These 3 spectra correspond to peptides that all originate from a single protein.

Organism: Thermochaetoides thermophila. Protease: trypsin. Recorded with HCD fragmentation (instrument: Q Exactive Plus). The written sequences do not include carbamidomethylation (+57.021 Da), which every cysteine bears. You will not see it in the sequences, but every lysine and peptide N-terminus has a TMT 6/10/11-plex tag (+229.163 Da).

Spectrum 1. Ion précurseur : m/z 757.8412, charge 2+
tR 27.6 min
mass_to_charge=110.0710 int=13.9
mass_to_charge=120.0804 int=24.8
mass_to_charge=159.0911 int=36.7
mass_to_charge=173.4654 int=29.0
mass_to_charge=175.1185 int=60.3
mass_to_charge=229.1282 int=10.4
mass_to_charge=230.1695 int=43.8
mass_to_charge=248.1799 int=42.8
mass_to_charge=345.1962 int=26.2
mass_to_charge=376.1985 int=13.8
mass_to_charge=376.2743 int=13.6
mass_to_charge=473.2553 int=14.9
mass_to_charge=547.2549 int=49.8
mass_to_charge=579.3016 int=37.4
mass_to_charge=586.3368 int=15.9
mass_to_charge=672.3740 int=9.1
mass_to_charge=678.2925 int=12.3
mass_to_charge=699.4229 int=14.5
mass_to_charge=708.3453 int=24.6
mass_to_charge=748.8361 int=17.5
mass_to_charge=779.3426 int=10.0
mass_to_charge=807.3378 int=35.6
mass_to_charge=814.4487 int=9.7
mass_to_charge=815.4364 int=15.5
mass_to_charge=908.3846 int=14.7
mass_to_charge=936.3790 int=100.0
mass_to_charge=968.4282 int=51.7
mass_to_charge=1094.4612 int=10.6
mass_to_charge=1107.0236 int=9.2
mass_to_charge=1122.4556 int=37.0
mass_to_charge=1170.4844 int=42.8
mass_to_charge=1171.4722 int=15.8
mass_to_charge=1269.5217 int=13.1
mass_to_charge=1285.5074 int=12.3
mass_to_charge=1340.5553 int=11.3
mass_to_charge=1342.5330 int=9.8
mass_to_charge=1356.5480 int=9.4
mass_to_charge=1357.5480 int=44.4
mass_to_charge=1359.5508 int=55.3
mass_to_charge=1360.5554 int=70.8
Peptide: DSDMEEWFAR
Conf.: firm, 99%
Competing matches: none found
Annotation:
mass_to_charge=110.0710 int=13.9 ann=n/a
mass_to_charge=120.0804 int=24.8 ann=Imm-F
mass_to_charge=159.0911 int=36.7 ann=Imm-W
mass_to_charge=173.4654 int=29.0 ann=n/a
mass_to_charge=175.1185 int=60.3 ann=y1
mass_to_charge=229.1282 int=10.4 ann=y2-NH3
mass_to_charge=230.1695 int=43.8 ann=cleaved tag
mass_to_charge=248.1799 int=42.8 ann=n/a
mass_to_charge=345.1962 int=26.2 ann=b1
mass_to_charge=376.1985 int=13.8 ann=y3-NH3
mass_to_charge=376.2743 int=13.6 ann=n/a
mass_to_charge=473.2553 int=14.9 ann=n/a
mass_to_charge=547.2549 int=49.8 ann=b3
mass_to_charge=579.3016 int=37.4 ann=y4
mass_to_charge=586.3368 int=15.9 ann=n/a
mass_to_charge=672.3740 int=9.1 ann=n/a
mass_to_charge=678.2925 int=12.3 ann=b4
mass_to_charge=699.4229 int=14.5 ann=n/a
mass_to_charge=708.3453 int=24.6 ann=y5
mass_to_charge=748.8361 int=17.5 ann=precursor-H2O++
mass_to_charge=779.3426 int=10.0 ann=a5
mass_to_charge=807.3378 int=35.6 ann=b5
mass_to_charge=814.4487 int=9.7 ann=n/a
mass_to_charge=815.4364 int=15.5 ann=n/a
mass_to_charge=908.3846 int=14.7 ann=a6
mass_to_charge=936.3790 int=100.0 ann=b6
mass_to_charge=968.4282 int=51.7 ann=y7
mass_to_charge=1094.4612 int=10.6 ann=a7
mass_to_charge=1107.0236 int=9.2 ann=n/a
mass_to_charge=1122.4556 int=37.0 ann=b7
mass_to_charge=1170.4844 int=42.8 ann=y9
mass_to_charge=1171.4722 int=15.8 ann=n/a
mass_to_charge=1269.5217 int=13.1 ann=b8
mass_to_charge=1285.5074 int=12.3 ann=n/a
mass_to_charge=1340.5553 int=11.3 ann=b9
mass_to_charge=1342.5330 int=9.8 ann=n/a
mass_to_charge=1356.5480 int=9.4 ann=n/a
mass_to_charge=1357.5480 int=44.4 ann=n/a
mass_to_charge=1359.5508 int=55.3 ann=n/a
mass_to_charge=1360.5554 int=70.8 ann=n/a

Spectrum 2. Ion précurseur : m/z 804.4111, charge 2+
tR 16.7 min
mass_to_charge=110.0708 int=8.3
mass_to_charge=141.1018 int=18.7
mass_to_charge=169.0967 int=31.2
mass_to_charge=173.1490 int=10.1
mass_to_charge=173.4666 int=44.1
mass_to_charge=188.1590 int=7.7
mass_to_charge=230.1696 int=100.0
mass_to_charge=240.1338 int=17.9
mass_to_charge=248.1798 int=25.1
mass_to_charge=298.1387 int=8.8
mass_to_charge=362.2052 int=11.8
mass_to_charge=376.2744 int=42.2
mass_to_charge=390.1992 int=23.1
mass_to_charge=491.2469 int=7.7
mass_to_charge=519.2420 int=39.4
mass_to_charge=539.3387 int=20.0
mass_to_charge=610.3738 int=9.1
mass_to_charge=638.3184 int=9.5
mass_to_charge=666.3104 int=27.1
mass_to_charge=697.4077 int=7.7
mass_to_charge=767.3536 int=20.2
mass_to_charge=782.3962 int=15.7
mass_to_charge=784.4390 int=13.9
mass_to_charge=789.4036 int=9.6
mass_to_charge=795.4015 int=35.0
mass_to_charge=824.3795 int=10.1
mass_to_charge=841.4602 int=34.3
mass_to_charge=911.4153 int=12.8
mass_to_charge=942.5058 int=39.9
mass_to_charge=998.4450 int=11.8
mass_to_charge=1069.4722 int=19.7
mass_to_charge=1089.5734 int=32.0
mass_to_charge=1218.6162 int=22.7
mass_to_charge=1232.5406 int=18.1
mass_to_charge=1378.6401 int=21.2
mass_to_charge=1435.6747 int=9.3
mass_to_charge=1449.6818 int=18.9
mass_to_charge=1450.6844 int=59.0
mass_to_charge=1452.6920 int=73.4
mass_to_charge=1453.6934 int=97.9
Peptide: CEFTGSSAYK
Conf.: firm, 99%
Competing matches: none found
Annotation:
mass_to_charge=110.0708 int=8.3 ann=n/a
mass_to_charge=141.1018 int=18.7 ann=n/a
mass_to_charge=169.0967 int=31.2 ann=n/a
mass_to_charge=173.1490 int=10.1 ann=n/a
mass_to_charge=173.4666 int=44.1 ann=n/a
mass_to_charge=188.1590 int=7.7 ann=n/a
mass_to_charge=230.1696 int=100.0 ann=cleaved tag
mass_to_charge=240.1338 int=17.9 ann=n/a
mass_to_charge=248.1798 int=25.1 ann=n/a
mass_to_charge=298.1387 int=8.8 ann=n/a
mass_to_charge=362.2052 int=11.8 ann=a1
mass_to_charge=376.2744 int=42.2 ann=y1
mass_to_charge=390.1992 int=23.1 ann=b1
mass_to_charge=491.2469 int=7.7 ann=a2
mass_to_charge=519.2420 int=39.4 ann=b2
mass_to_charge=539.3387 int=20.0 ann=y2
mass_to_charge=610.3738 int=9.1 ann=y3
mass_to_charge=638.3184 int=9.5 ann=a3
mass_to_charge=666.3104 int=27.1 ann=b3
mass_to_charge=697.4077 int=7.7 ann=y4
mass_to_charge=767.3536 int=20.2 ann=b4
mass_to_charge=782.3962 int=15.7 ann=n/a
mass_to_charge=784.4390 int=13.9 ann=y5
mass_to_charge=789.4036 int=9.6 ann=n/a
mass_to_charge=795.4015 int=35.0 ann=precursor-H2O++
mass_to_charge=824.3795 int=10.1 ann=b5
mass_to_charge=841.4602 int=34.3 ann=y6
mass_to_charge=911.4153 int=12.8 ann=b6
mass_to_charge=942.5058 int=39.9 ann=y7
mass_to_charge=998.4450 int=11.8 ann=b7
mass_to_charge=1069.4722 int=19.7 ann=b8
mass_to_charge=1089.5734 int=32.0 ann=y8
mass_to_charge=1218.6162 int=22.7 ann=y9
mass_to_charge=1232.5406 int=18.1 ann=b9
mass_to_charge=1378.6401 int=21.2 ann=n/a
mass_to_charge=1435.6747 int=9.3 ann=n/a
mass_to_charge=1449.6818 int=18.9 ann=n/a
mass_to_charge=1450.6844 int=59.0 ann=n/a
mass_to_charge=1452.6920 int=73.4 ann=n/a
mass_to_charge=1453.6934 int=97.9 ann=n/a

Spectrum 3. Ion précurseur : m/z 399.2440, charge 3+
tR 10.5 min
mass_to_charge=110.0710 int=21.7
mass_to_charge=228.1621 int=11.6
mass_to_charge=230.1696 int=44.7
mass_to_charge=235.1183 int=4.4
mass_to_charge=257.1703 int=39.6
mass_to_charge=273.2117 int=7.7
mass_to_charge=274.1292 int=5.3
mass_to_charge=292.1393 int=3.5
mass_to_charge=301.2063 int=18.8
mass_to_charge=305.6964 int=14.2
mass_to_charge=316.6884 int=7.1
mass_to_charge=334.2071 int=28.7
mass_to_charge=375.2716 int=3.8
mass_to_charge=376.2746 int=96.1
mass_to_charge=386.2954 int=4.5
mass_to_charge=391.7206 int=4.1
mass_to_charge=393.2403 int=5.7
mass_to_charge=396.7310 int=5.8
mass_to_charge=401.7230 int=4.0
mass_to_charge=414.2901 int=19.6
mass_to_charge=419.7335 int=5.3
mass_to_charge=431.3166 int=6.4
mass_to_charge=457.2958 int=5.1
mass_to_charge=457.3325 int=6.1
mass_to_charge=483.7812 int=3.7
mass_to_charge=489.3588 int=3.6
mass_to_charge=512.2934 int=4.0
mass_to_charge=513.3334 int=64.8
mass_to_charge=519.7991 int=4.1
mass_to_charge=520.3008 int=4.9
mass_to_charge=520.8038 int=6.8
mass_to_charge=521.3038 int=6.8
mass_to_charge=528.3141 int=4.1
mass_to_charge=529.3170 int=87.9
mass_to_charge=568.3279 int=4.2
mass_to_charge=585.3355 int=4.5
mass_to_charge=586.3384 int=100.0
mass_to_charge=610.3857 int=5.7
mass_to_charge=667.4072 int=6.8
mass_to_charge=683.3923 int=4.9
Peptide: ALDGPHK
Conf.: firm, 99%
Competing matches: none found
Annotation:
mass_to_charge=110.0710 int=21.7 ann=Imm-H
mass_to_charge=228.1621 int=11.6 ann=n/a
mass_to_charge=230.1696 int=44.7 ann=cleaved tag
mass_to_charge=235.1183 int=4.4 ann=int(PH)
mass_to_charge=257.1703 int=39.6 ann=y2++
mass_to_charge=273.2117 int=7.7 ann=a1
mass_to_charge=274.1292 int=5.3 ann=n/a
mass_to_charge=292.1393 int=3.5 ann=int(GPH)
mass_to_charge=301.2063 int=18.8 ann=b1
mass_to_charge=305.6964 int=14.2 ann=y3++
mass_to_charge=316.6884 int=7.1 ann=n/a
mass_to_charge=334.2071 int=28.7 ann=y4++
mass_to_charge=375.2716 int=3.8 ann=n/a
mass_to_charge=376.2746 int=96.1 ann=y1
mass_to_charge=386.2954 int=4.5 ann=a2
mass_to_charge=391.7206 int=4.1 ann=y5++
mass_to_charge=393.2403 int=5.7 ann=precursor-H2O+++
mass_to_charge=396.7310 int=5.8 ann=n/a
mass_to_charge=401.7230 int=4.0 ann=b6-H2O++
mass_to_charge=414.2901 int=19.6 ann=b2
mass_to_charge=419.7335 int=5.3 ann=n/a
mass_to_charge=431.3166 int=6.4 ann=n/a
mass_to_charge=457.2958 int=5.1 ann=n/a
mass_to_charge=457.3325 int=6.1 ann=n/a
mass_to_charge=483.7812 int=3.7 ann=n/a
mass_to_charge=489.3588 int=3.6 ann=n/a
mass_to_charge=512.2934 int=4.0 ann=n/a
mass_to_charge=513.3334 int=64.8 ann=y2
mass_to_charge=519.7991 int=4.1 ann=n/a
mass_to_charge=520.3008 int=4.9 ann=n/a
mass_to_charge=520.8038 int=6.8 ann=n/a
mass_to_charge=521.3038 int=6.8 ann=n/a
mass_to_charge=528.3141 int=4.1 ann=n/a
mass_to_charge=529.3170 int=87.9 ann=b3
mass_to_charge=568.3279 int=4.2 ann=b4-H2O
mass_to_charge=585.3355 int=4.5 ann=n/a
mass_to_charge=586.3384 int=100.0 ann=b4
mass_to_charge=610.3857 int=5.7 ann=y3
mass_to_charge=667.4072 int=6.8 ann=y4
mass_to_charge=683.3923 int=4.9 ann=b5

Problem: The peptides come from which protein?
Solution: Vacuolar protein sorting/targeting protein 10 (CTHT_0009300, G0S0A2, Chaetomium thermophilum).